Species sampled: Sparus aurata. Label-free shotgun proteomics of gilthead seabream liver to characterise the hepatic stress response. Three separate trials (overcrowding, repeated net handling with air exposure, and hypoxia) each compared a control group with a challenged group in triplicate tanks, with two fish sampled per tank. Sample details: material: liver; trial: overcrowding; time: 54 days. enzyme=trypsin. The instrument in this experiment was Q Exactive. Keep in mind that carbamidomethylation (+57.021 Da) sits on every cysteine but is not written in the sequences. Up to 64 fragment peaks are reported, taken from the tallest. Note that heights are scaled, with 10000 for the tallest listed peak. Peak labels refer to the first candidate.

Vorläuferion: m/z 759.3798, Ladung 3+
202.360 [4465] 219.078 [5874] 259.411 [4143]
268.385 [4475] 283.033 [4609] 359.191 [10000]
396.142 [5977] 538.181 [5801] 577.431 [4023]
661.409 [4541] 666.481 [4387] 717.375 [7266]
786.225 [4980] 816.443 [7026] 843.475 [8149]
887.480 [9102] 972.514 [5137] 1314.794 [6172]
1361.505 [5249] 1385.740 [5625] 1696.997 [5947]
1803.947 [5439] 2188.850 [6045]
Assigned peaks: 359.19 (y3), 717.38 (y7), 816.44 (y8), 887.48 (y9), 219.08 (b2)
ID: MSVTDTEKPAETVAVTVASPDK [low, 60%]
Measured neutral mass: 2275.118 Da